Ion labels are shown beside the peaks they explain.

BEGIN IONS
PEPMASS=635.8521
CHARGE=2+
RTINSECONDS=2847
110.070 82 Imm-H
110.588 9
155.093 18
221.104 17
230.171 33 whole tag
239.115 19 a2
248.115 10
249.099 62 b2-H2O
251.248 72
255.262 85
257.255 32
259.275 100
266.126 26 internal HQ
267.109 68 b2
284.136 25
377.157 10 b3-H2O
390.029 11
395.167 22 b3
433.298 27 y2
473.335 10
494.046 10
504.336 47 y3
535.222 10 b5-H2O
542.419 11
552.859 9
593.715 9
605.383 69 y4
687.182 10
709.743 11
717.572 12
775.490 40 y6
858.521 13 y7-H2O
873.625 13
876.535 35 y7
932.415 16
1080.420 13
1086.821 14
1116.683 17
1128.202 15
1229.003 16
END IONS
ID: (ac)-SHQTGITAGK(tmt) [firm, 99%]
PTMs: acetylation on the N-terminus and a TMT 6/10/11-plex tag on K10; Elemental formula: C51[13C]4H92N15[15N]O18; Calculated monoisotopic mass: 1269.6880 Da; Precursor error: +1.3 ppm; Bond coverage: 6 of 9; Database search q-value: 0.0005; Source protein: Twinfilin (MGAL_10B084437, A0A8B6FGA4); Protein positions: 2-11; Neutral mass: 1269.690 Da; Order not shown by the fragments: S1-H2, G5-I6, G9-K10

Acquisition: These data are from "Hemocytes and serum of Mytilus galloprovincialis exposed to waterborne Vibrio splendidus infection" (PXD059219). The sample comes from Mytilus galloprovincialis. Conditions of this sample: run type: fraction series; material: hemocytes; tmt mix: 5 control and 5 Vibrio splendidus infected pools; fraction: high pH fraction 6. Protease for the digest: trypsin. Which instrument? LTQ Orbitrap Elite.